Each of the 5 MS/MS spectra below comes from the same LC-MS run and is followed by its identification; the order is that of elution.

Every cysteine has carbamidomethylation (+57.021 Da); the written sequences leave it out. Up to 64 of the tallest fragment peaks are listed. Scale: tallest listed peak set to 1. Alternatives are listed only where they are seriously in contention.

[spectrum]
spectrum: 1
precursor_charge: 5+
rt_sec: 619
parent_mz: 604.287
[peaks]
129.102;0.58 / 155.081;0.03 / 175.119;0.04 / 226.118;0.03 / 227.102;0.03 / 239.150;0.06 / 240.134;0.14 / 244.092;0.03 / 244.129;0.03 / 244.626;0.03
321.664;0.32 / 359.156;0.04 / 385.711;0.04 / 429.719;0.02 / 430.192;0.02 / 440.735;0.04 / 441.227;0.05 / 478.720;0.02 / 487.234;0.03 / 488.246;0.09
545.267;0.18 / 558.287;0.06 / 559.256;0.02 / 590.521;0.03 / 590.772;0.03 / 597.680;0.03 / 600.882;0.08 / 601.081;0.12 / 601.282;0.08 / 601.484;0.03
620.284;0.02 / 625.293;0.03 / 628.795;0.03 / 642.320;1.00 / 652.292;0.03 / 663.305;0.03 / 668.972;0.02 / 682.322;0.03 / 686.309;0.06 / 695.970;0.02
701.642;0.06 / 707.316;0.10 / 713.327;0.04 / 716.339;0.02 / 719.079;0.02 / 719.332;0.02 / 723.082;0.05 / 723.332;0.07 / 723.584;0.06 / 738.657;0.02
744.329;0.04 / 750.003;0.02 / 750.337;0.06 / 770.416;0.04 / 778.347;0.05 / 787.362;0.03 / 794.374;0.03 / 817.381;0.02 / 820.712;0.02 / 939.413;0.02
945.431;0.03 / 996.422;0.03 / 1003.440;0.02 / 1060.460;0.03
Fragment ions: 175.119 = y1, 488.246 = y4, 244.626 = y4^2, 545.267 = y5, 642.320 = y6, 321.664 = y6^2, 770.416 = y7, 385.711 = y7^2, 628.795 = y11^2, 686.309 = y12^2, 682.322 = y19^3, 820.712 = y23^3, 244.129 = b2, 359.156 = b3, 430.192 = b4, 558.287 = b5, 429.719 = b8^2, 487.234 = b9^2, 559.256 = b11^2, 652.292 = b13^2, 716.339 = b14^2, 668.972 = b19^3, 707.316 = b20^3, 750.003 = b21^3, 625.293 = y6-NH3, 440.735 = y8-H2O^2, 441.227 = y8-NH3^2, 620.284 = y11-NH3^2, 226.118 = b2-H2O, 227.102 = b2-NH3, 478.720 = b9-NH3^2, 600.882 = prec-NH3^5, 155.081 = int(PG), 244.092 = int(DQ), 601.081 = prec-NH3^5+i, 601.282 = prec-NH3^5+2i, 601.484 = prec-NH3^5+3i, 750.337 = b21^3+i
Top hit: KDDAKKGDDGSGEKSKDQDDQKPGPSER
Confidence in the match: confident, 99%
Formula: C120H197N39O52
Share of listed intensity explained: 65%
Bond coverage: 18 of 27
Source protein: Scaffold attachment factor B1 (SAFB, Q15424)
Protein positions: 522-549
Organism: Homo sapiens

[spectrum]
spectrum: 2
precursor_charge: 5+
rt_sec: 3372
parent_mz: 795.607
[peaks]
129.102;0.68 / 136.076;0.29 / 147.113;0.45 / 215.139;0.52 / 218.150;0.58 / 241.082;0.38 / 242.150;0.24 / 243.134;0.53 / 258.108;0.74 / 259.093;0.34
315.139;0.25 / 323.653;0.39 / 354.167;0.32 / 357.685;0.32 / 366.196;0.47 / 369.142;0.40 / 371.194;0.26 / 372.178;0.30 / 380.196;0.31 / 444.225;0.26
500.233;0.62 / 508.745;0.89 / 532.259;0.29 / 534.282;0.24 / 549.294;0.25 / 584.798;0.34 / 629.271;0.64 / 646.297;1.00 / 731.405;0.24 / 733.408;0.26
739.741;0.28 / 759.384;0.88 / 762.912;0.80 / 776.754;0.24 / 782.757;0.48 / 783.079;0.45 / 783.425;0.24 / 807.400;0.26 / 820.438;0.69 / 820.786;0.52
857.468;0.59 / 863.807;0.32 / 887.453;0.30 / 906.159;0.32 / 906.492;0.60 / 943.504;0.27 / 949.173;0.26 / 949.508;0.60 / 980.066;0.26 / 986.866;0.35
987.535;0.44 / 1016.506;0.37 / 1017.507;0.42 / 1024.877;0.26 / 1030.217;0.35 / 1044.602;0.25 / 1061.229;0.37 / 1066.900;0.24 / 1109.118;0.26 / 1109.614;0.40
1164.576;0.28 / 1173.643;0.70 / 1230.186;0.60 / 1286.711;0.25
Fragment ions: 147.113 = y1, 218.150 = y2, 549.294 = y5, 980.066 = y17^2, 739.741 = y19^3, 782.757 = y20^3, 820.438 = y21^3, 986.866 = y25^3, 532.259 = b4, 646.297 = b5, 323.653 = b5^2, 759.384 = b6, 380.196 = b6^2, 887.453 = b7, 444.225 = b7^2, 508.745 = b8^2, 129.102 = y1-H2O, 629.271 = b5-NH3, 315.139 = b5-NH3^2, 371.194 = b6-H2O^2, 500.233 = b8-NH3^2, 354.167 = int(ELE-H2O), 372.178 = int(ELE)
Top hit: KM[+15.9949]QQNIQELEEQLEEEESARQKLQLEKVTTEAK
Confidence in the match: probable, 90%
Formula: C166H281N47O63S
Share of listed intensity explained: 40%
Bond coverage: 12 of 32
Source protein: Myosin-9 (MYH9, P35579)
Protein positions: 940-972
Organism: Homo sapiens

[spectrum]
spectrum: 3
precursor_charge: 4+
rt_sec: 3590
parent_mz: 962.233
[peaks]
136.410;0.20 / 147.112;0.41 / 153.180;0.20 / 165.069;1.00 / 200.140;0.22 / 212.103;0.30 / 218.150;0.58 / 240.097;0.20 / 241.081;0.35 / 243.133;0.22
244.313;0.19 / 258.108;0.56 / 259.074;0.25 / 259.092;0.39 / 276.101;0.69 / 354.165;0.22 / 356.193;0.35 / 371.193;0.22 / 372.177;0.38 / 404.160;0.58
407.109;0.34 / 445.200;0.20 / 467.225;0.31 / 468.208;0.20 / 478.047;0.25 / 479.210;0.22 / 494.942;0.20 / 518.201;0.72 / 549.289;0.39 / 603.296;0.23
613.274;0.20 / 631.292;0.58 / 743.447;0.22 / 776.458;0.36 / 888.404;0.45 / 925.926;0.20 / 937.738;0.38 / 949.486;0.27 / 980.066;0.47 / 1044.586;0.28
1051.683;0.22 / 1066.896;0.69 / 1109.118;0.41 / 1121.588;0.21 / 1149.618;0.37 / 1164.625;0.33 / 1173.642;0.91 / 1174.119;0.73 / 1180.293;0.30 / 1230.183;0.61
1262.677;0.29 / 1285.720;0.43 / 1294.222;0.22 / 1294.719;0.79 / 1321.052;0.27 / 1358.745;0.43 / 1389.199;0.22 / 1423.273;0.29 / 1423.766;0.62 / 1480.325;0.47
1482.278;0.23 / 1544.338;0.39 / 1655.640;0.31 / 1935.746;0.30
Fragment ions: 147.112 = y1, 218.150 = y2, 549.289 = y5, 776.458 = y7, 980.066 = y17^2, 1044.586 = y18^2, 276.101 = b2, 404.160 = b3, 518.201 = b4, 631.292 = b5, 888.404 = b7, 200.140 = y2-H2O, 1164.625 = y20-H2O^2, 212.103 = b2-CH4SO, 259.074 = b2-NH3, 613.274 = b5-H2O, 603.296 = a5, 354.165 = int(ELE-H2O), 356.193 = int(QNI), 371.193 = int(IQE), 372.177 = int(ELE)
Top hit: M[+15.9949]QQNIQELEEQLEEEESARQKLQLEKVTTEAK
Confidence in the match: probable, 90%
Formula: C160H269N45O62S
Share of listed intensity explained: 34%
Bond coverage: 11 of 31
Source protein: Myosin-9 (MYH9, P35579)
Protein positions: 941-972
Organism: Homo sapiens

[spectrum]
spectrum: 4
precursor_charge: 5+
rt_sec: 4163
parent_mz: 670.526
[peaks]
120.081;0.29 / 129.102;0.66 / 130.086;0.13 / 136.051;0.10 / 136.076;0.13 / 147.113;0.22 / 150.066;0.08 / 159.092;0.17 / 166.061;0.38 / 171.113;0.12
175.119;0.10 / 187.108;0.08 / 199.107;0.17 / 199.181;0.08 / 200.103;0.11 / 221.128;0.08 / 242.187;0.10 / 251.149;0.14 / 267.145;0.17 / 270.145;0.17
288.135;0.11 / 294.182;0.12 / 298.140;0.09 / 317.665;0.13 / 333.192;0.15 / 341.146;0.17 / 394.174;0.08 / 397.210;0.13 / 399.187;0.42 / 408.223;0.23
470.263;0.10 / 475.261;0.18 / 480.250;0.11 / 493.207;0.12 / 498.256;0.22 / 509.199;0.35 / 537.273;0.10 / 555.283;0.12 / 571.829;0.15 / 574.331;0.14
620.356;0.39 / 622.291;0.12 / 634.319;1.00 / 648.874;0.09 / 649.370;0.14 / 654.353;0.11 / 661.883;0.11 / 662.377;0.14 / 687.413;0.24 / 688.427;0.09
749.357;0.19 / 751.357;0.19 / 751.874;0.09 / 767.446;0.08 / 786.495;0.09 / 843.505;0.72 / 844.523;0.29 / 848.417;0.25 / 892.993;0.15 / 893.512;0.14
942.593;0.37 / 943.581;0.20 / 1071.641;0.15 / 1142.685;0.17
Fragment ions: 147.113 = y1, 294.182 = y2, 408.223 = y3, 537.273 = y4, 634.319 = y5, 317.665 = y5^2, 749.357 = y6, 848.417 = y7, 751.357 = y12^2, 129.102 = y1-H2O, 130.086 = y1-NH3, 341.146 = int(PEN), 120.081 = imm(F)
Top hit: [+42.0106]-HLDDLKGTFAQLSELHCDKLHVDPENFK
Confidence in the match: probable, 90%
Formula: C148H226N40O47S
Share of listed intensity explained: 30%
Bond coverage: 8 of 27

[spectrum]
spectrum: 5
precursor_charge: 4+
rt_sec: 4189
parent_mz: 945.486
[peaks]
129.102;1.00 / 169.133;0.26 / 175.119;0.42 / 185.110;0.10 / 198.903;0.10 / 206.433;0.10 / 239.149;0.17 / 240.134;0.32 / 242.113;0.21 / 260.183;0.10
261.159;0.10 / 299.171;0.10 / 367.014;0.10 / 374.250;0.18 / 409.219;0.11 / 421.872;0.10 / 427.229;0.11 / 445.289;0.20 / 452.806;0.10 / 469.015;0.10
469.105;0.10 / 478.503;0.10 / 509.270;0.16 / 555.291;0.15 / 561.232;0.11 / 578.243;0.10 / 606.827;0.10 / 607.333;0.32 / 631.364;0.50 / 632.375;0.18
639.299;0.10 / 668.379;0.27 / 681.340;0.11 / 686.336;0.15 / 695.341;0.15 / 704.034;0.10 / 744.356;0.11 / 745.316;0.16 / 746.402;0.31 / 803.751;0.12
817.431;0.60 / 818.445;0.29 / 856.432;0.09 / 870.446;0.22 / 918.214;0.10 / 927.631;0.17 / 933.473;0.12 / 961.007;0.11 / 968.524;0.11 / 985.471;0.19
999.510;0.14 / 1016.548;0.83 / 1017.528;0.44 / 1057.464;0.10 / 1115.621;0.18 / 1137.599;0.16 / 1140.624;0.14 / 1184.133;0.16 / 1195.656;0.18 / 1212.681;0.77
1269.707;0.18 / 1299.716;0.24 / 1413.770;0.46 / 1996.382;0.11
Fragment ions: 175.119 = y1, 374.250 = y3, 445.289 = y4, 631.364 = y5, 746.402 = y6, 817.431 = y7, 409.219 = y7^2, 606.827 = y11^2, 1195.656 = y21^2, 242.113 = b2, 427.229 = b4, 555.291 = b5, 668.379 = b6, 870.446 = b8, 985.471 = b9, 695.341 = b12^2, 856.432 = b22^3, 999.510 = y9-NH3, 686.336 = b12-H2O^2, 299.171 = int(GQL)
Top hit: [+42.0106]-AQKGQLSDDEKFLFVDKNFINSPVAQADWAAKR
Confidence in the match: probable, 90%
Formula: C170H260N46O52
Share of listed intensity explained: 33%
Bond coverage: 14 of 32
Source protein: Myosin-11 (MYH11, P35749)
Protein positions: 2-34
Organism: Homo sapiens

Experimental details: Species sampled: Homo sapiens. Sample details: clinical group: histologically normal; time: fetal; material: gut; extract: basic reversed-phase peptide fractionation; method: basic reversed-phase fractionation, LTQ Orbitrap Elite; fraction: 14. Enzyme: trypsin. The peptide ions were fragmented by HCD.